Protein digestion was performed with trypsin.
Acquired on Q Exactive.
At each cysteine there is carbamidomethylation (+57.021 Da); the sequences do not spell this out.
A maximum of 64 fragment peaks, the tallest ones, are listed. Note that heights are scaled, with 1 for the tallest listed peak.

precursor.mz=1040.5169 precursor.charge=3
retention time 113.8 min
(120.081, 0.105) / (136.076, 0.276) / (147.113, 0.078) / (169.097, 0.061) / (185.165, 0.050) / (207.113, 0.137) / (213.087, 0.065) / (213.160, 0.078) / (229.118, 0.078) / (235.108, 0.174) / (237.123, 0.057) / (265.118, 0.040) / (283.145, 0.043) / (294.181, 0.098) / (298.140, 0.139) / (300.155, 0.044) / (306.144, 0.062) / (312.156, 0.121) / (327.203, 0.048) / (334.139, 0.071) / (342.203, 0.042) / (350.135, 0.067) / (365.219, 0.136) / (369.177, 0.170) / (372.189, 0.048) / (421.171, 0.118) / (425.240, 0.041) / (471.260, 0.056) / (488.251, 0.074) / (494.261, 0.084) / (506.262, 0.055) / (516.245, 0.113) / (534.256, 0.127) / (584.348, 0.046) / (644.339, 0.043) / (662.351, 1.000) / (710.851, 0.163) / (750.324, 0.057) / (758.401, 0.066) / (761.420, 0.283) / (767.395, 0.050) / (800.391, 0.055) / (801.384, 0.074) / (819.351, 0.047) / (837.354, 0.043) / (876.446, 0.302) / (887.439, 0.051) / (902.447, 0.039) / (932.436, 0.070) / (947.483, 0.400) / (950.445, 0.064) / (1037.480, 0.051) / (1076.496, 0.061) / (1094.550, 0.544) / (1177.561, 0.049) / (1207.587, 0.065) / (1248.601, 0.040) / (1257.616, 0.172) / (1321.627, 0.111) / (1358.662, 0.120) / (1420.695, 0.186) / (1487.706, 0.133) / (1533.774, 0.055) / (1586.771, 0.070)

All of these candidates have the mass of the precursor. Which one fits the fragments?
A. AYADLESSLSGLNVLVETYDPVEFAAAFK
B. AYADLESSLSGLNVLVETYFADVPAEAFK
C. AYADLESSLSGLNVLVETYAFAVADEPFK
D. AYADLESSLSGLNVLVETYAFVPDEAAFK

Option B. How many b and y ions does each candidate match? 20 for A, 24 for B, 20 for C and 21 for D.

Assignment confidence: 0.99
Assignments: 120.081 immonium F, 136.076 immonium Y, 147.113 y1, 169.097 PA internal, 185.165 VL-CO internal, 207.113 a2, 213.160 VL internal, 229.118 DL internal, 235.108 b2, 237.123 TY-CO internal, 265.118 TY internal, 294.181 y2, 298.140 PAE internal, 300.155 ADL internal, 306.144 b3, 312.156 DVP internal, 327.203 LNV internal, 334.139 FAD internal, 342.203 LVE internal, 350.135 YAD internal, 365.219 y3, 369.177 PAEA internal, 372.189 SGLN internal, 421.171 b4, 494.261 y4, 506.262 a5, 516.245 b5-H2O, 534.256 b5, 644.339 y6-H2O, 662.351 y6, 750.324 b7, 761.420 y7, 819.351 b8-H2O, 876.446 y8, 932.436 b9-H2O, 947.483 y9, 950.445 b9, 1037.480 b10, 1076.496 b11-H2O, 1094.550 y10, 1207.587 b12, 1257.616 y11, 1321.627 b13, 1358.662 y12, 1420.695 b14, 1487.706 y13, 1533.774 b15, 1586.771 y14